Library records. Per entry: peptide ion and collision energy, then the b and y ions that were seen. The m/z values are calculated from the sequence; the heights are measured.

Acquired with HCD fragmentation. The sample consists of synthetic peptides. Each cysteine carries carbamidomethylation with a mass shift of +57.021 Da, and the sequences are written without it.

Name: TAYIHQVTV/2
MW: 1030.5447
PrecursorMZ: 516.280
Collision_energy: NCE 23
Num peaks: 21
110.071 1 immonium H
118.086 23 y1
173.092 69 b2
219.134 88 y2
318.202 2 y3
336.155 15 b3
357.682 8 b6^2
407.216 18 b7^2
430.237 15 y7^2
446.261 4 y4
449.239 16 b4
457.740 52 b8^2
465.756 2 y8^2
583.320 15 y5
586.298 7 b5
696.404 17 y6
714.357 22 b6
813.425 100 b7
859.467 86 y7
914.473 37 b8
930.504 8 y8

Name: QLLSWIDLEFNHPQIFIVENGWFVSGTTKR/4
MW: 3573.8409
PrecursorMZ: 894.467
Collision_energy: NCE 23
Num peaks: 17
175.119 19 y1
242.150 100 b2
355.234 72 b3
442.266 16 b4
541.293 10 y9^2
628.345 9 b5
649.363 16 y6
691.347 8 y12^2
748.431 18 y7
826.429 17 y21^3
869.443 27 y22^3
907.138 14 y23^3
945.480 36 y24^3
983.175 65 y25^3
1074.212 22 y27^3
1108.584 15 y19^2
1111.907 17 y28^3

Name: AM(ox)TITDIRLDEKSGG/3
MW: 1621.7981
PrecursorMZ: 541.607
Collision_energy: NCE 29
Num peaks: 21
133.061 2 y2
219.080 21 b2
220.093 5 y3
320.127 9 b3
348.188 3 y4
431.225 3 y8^2
433.212 2 b4
477.230 7 y5
487.767 81 y9^2
545.280 6 y10^2
592.257 1 y6
595.804 41 y11^2
649.286 1 b6
652.346 33 y12^2
702.870 100 y13^2
705.341 1 y7
776.388 3 y14^2
861.442 1 y8
974.527 2 y9
1089.553 2 y10
1190.601 6 y11

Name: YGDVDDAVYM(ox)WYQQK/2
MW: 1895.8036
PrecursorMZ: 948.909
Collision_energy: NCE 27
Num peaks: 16
147.113 20 y1
275.171 11 y2
336.119 67 b3
403.230 23 y3
435.187 9 b4
550.214 21 b5
566.293 44 y4
665.241 11 b6
736.278 13 b7
752.373 41 y5
899.408 37 y6
1062.471 100 y7
1161.540 42 y8
1232.577 22 y9
1347.604 24 y10
1462.631 47 y11

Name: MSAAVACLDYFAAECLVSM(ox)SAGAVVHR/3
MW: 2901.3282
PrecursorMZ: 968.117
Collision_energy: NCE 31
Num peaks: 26
175.119 57 y1
219.080 11 b2
290.117 83 b3
312.178 51 y2
361.154 89 b4
411.246 44 y3
510.315 13 y4
531.260 10 b6
638.373 42 y6
709.410 17 y7
796.442 38 y8
837.409 12 y16^2
910.943 27 y17^2
943.478 14 y9
992.474 15 y18^2
1030.510 100 y10
1049.988 32 y19^2
1106.530 16 y20^2
1129.578 34 y11
1186.545 15 y21^2
1222.064 53 y22^2
1242.662 11 y12
1271.598 14 y23^2
1402.693 31 y13
1531.736 14 y14
1602.773 16 y15

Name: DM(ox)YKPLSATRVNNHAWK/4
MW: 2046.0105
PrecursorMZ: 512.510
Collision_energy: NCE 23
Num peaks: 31
147.113 8 y1
263.070 28 b2
271.148 7 y4^2
277.618 3 b4^2
326.144 3 b5^2
333.192 6 y2
382.686 12 b6^2
399.548 7 y10^3
404.229 9 y3
426.133 6 b3
426.202 4 b7^2
428.558 16 y11^3
466.253 4 y12^3
498.604 52 y13^3
502.917 3 b13^3
541.288 21 y4
541.302 21 y14^3
548.603 14 b14^3
554.228 4 b4
563.299 16 y9^2
572.283 12 b15^3
595.657 100 y15^3
598.818 28 y10^2
634.309 13 b16^3
642.334 95 y11^2
644.668 11 y16^3
696.851 3 b12^2
698.876 6 y12^2
747.402 67 y13^2
753.872 8 b13^2
764.365 7 b6

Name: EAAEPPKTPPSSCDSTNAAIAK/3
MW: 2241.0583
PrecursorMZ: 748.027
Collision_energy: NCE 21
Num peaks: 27
201.087 21 b2
218.150 6 y2
272.124 9 b3
331.234 3 y3
401.167 22 b4
461.237 2 b9^2
525.748 6 y10^2
569.264 5 y11^2
587.351 2 y6
676.811 2 b13^2
688.399 4 y7
709.833 9 y14^2
734.325 3 b14^2
775.431 7 y8
824.404 5 y16^2
824.415 5 b8
872.930 9 y17^2
885.386 2 b17^2
890.458 9 y9
920.905 2 b18^2
921.457 100 y18^2
921.468 100 b9
985.978 7 y19^2
1012.965 4 b20^2
1021.497 8 y20^2
1050.488 3 y10
1321.605 2 y13

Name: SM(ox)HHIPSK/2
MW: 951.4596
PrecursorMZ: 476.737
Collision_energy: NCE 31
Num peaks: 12
147.113 46 y1
234.145 20 y2
235.075 12 b2
331.198 100 y3
359.703 31 y6^2
372.134 6 b3
403.684 4 b7^2
444.282 19 y4
509.193 42 b4
581.341 17 y5
622.277 43 b5
718.399 22 y6